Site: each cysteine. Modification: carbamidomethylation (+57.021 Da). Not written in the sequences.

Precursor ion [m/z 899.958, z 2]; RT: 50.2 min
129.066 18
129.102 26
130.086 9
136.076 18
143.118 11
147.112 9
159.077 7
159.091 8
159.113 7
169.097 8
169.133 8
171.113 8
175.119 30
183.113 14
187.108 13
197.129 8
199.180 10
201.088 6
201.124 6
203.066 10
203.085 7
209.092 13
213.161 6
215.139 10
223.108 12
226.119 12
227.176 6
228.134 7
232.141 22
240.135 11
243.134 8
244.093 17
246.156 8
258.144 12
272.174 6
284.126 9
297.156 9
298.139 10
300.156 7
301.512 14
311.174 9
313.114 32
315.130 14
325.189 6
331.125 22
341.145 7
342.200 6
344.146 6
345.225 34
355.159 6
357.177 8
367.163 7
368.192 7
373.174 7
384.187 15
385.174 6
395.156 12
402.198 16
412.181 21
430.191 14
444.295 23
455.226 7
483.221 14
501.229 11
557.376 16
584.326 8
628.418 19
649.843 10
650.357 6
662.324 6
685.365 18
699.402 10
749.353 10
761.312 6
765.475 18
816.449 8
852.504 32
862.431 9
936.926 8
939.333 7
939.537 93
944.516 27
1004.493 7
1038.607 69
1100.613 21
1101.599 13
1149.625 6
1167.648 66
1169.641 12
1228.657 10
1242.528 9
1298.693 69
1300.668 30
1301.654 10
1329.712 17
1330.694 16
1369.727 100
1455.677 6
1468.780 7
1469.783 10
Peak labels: 129.066 -> b2+ | 143.118 -> internal VA-CO | 159.113 -> internal SV-CO | 169.097 -> internal SV-H2O | 171.113 -> internal VA | 175.119 -> y1+ | 187.108 -> internal SV | 203.066 -> internal DS | 203.085 -> internal AM | 213.161 -> internal LV | 232.141 -> y2+ | 240.135 -> internal SVA-H2O | 244.093 -> b3+ | 258.144 -> internal SVA | 313.114 -> b4-H2O+ | 331.125 -> b4+ | 345.225 -> y3+ | 373.174 -> internal ADSV | 402.198 -> a5+ | 412.181 -> b5-H2O+ | 430.191 -> b5+ | 444.295 -> y4+ | 483.221 -> b6-H2O+ | 501.229 -> b6+ | 557.376 -> y5+ | 584.326 -> y11++ | 628.418 -> y6+ | 649.843 -> y12++ | 685.365 -> y13++ | 761.312 -> b8+ | 765.475 -> y7+ | 852.504 -> y8+ | 862.431 -> y17-H2O++ | 939.537 -> y9+ | 1038.607 -> y10+ | 1149.625 -> y11-H2O+ | 1167.648 -> y11+ | 1242.528 -> b13+ | 1298.693 -> y12+ | 1369.727 -> y13+ | 1468.780 -> y14+ | 1469.783 -> y14+ 13C
Potential peptides:
1. GADSVAMEVSSHALVLGR | firm, 99%
Cleavages seen: 16 of 17 | Protein's organism: Streptomyces peucetius

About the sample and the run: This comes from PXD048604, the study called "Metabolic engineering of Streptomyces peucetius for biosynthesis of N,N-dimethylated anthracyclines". The sample was taken from Streptomyces peucetius subsp. caesius. Proteins were subjected to digestion with trypsin. Recorded with HCD fragmentation (instrument: Q Exactive HF).